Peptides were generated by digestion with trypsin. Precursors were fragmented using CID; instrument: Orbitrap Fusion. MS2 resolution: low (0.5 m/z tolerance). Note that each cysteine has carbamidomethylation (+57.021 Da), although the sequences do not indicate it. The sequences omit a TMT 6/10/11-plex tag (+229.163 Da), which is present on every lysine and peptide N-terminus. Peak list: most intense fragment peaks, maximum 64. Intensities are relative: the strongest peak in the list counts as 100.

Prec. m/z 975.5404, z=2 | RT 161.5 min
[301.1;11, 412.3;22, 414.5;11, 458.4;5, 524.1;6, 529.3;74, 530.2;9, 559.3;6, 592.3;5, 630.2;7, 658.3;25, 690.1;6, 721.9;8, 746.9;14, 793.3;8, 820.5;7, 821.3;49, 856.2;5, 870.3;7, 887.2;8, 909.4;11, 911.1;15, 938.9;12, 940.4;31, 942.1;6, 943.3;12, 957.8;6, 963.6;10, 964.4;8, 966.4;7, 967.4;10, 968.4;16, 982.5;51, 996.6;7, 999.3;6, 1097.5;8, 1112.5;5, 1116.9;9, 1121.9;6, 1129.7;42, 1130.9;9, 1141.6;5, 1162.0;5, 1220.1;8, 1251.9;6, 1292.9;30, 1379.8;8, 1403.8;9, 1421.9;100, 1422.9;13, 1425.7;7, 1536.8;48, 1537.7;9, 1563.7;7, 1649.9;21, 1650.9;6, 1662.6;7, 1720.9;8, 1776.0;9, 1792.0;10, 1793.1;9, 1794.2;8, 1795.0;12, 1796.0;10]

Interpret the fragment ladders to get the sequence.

Precursor (2+) at m/z 975.5404: neutral mass 1949.066 Da.

Here is the y series, read from the C-terminus and starting from water plus a proton (19.018):
y? 458.4: +439.4 = residues left unassigned
y? 982.5: +524.1 = residues left unassigned
y? 1129.7: +147.2 = F
y? 1292.9: +163.2 = Y
y? 1421.9: +129.0 = E
y? 1536.8: +114.9 = D
y? 1649.9: +113.1 = L/I
How far from the last y ion to MH+? 300.2 = A with the terminal +229.16

From the N-terminus, the b series, with one proton (1.007) as its origin:
b1 301.1: +300.1 = A with the terminal +229.16
b2 414.5: +113.4 = L/I
b3 529.3: +114.8 = D
b4 658.3: +129.0 = E
b5 821.3: +163.0 = Y
b6 968.4: +147.1 = F
b? 1379.8: +411.4 = residues left unassigned
b? 1563.7: +183.9 = a gap that could be A + L/I, or P + S
b? 1662.6: +98.9 = V
b? 1776.0: +113.4 = L/I
From: last b ion; to: whole peptide (MH+ - H2O); difference: 156.1 = R

From b 1379.8, y 458.4 and the neutral mass: 112.9 = L/I
From b 1563.7, y 458.4 and the neutral mass: 71.0 = A

Partial sequence: ALDEYF(411.4 Da)LAVLR. Each L may be isoleucine.

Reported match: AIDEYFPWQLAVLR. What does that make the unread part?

PWQ accounts for the 411.4 gap (calc. 411.191).
The peptide's calculated mass is 1949.061 Da.

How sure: high
Annotation: 301.1 = b1, 414.5 = b2, 458.4 = y4, 529.3 = b3, 530.2 = b3 M+1, 630.2 = a4, 658.3 = b4, 793.3 = a5, 821.3 = b5, 940.4 = a6, 966.4 = precursor-18^2, 967.4 = precursor-17^2, 968.4 = b6, 982.5 = y8, 1129.7 = y9, 1292.9 = y10, 1379.8 = b9, 1403.8 = y11-18, 1421.9 = y11, 1422.9 = y11 M+1, 1536.8 = y12, 1537.7 = y12 M+1, 1563.7 = b11, 1649.9 = y13, 1650.9 = y13 M+1, 1662.6 = b12, 1776.0 = b13